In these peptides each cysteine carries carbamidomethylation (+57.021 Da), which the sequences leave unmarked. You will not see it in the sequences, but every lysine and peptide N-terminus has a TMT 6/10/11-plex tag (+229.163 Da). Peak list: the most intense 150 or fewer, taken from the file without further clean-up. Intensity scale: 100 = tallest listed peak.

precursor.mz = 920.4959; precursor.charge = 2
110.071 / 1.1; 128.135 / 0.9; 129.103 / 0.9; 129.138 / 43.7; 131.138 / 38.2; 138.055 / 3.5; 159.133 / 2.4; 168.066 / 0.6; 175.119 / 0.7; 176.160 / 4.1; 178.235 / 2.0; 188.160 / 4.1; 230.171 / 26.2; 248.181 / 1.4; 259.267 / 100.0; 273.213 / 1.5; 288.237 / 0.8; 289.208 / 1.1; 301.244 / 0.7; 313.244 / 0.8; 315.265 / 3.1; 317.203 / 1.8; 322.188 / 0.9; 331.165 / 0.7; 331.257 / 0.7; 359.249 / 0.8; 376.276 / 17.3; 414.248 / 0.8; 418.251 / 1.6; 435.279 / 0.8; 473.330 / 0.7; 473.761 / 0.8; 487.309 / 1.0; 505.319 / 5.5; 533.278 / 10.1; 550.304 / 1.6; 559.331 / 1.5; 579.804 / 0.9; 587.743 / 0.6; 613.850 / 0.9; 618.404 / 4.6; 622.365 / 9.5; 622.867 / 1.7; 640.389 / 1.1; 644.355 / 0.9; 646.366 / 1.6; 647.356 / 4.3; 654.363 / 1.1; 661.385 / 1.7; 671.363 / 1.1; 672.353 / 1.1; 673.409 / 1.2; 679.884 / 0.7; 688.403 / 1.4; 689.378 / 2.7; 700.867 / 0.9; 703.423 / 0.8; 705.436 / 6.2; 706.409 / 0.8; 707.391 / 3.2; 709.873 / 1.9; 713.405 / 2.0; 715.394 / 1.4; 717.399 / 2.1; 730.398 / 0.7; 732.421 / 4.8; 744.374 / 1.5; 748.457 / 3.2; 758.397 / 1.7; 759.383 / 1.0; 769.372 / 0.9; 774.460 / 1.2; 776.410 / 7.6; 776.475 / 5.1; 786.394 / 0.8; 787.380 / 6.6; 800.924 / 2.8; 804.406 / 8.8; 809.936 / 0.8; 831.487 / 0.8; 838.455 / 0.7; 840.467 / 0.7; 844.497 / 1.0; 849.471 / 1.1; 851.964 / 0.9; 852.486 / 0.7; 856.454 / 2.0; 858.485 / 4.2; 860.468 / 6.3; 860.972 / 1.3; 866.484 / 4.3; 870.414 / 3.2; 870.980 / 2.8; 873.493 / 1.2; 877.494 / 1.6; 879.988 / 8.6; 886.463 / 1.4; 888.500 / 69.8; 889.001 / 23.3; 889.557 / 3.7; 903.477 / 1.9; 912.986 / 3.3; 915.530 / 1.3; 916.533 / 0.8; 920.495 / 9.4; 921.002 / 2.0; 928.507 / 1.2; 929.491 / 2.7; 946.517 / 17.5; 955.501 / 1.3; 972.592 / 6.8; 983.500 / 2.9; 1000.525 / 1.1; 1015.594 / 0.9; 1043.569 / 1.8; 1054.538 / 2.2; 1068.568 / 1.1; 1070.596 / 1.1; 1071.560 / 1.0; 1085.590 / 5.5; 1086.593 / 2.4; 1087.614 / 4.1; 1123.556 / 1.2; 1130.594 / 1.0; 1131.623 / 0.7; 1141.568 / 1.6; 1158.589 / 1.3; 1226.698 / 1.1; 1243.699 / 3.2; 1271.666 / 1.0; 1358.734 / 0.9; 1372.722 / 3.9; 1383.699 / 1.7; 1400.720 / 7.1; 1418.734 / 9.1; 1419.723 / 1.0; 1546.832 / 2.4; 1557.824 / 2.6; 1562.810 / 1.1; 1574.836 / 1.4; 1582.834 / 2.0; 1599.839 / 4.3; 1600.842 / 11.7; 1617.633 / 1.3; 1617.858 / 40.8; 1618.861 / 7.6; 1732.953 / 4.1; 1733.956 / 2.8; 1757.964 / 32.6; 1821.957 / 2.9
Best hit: STDRDM[Oxidation]IASLEK
Confidence: 90%
PTMs: oxidation on M6; Elemental formula: C71[13C]8H136N18[15N]2O27S; Theoretical neutral mass: 1838.9814 Da; Error: -2.2 ppm; Matched intensity: 45%; Cleavages seen: 11 of 11; Protein: Pyruvate kinase (pyk, P80885); Residues: 514-525; Precursor neutral mass: 1838.977 Da
What each peak is:
mz,ion
128.135,reporter ion
129.138,reporter ion
131.138,reporter ion
230.171,tag ion
289.208,a1+
317.203,b1+
359.249,y1-NH3+
376.276,y1+
418.251,b2+
487.309,y2-H2O+
505.319,y2+
533.278,b3+
618.404,y3+
622.365,y9-CH4SO++
622.867,y9-CH4SO++ 13C
654.363,y9++
661.385,a4+
671.363,b4-H2O+
672.353,b4-NH3+
688.403,y4-NH3+
689.378,b4+
705.436,y4+
776.410,a5+
776.475,y5+
786.394,b5-H2O+
787.380,b5-NH3+
804.406,b5+
888.500,p-CH4SO++
889.001,p-CH4SO++ 13C
889.557,y6+
920.495,p++
921.002,p++ 13C
972.592,y7-CH4SO+
1000.525,b7-CH4SO+
1071.560,b8-CH4SO+
1087.614,y8-CH4SO+
1400.720,b11-CH4SO+

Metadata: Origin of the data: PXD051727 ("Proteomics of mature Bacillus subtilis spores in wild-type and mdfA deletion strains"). Origin (species): Bacillus subtilis PY79. Sample details: strain: PY79; material: mature spores; extract: high pH reversed-phase peptide fraction; fraction: 2. Proteolysis was carried out with trypsin. The data come from Orbitrap Fusion.